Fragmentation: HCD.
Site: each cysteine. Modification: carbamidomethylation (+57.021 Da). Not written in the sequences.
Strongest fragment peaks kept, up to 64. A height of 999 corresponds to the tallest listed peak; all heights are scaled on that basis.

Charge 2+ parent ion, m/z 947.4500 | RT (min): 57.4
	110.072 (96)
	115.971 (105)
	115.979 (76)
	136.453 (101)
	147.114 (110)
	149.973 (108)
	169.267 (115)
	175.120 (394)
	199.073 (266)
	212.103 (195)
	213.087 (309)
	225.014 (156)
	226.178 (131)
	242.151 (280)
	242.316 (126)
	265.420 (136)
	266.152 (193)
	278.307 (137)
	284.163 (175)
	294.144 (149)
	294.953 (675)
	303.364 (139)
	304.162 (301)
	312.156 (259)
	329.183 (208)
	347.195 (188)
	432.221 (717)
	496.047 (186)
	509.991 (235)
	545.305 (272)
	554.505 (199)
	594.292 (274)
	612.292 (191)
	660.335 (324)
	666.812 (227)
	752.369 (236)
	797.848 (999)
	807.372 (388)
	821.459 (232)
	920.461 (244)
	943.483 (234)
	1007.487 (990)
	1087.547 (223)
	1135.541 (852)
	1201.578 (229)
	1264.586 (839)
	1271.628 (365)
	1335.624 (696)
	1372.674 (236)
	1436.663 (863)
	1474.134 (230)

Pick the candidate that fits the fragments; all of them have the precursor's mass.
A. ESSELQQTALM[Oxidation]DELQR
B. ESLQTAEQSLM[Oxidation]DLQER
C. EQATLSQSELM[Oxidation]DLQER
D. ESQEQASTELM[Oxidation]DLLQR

Which one? B, ESLQTAEQSLM[Oxidation]DLQER. Ion matches (b and y): 6 for A, 13 for B, 9 for C and 1 for D.

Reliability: 0.99
Marked peaks: 1007.487 [y8], 1436.663 [y12], 1135.541 [y9], 1264.586 [y10], 432.221 [y3], 1335.624 [y11], 175.120 [y1], 807.372 [y6], 1271.628 [y11-CH4SO], 660.335 [y5], 304.162 [y2], 242.151 [internal LQ], 545.305 [y4], 199.073 [b2-H2O], 312.156 [b3-H2O], 920.461 [y7], 1372.674 [y12-CH4SO], 943.483 [y8-CH4SO], 1087.547 [b10], 329.183 [internal SLQ], 612.292 [b6-H2O]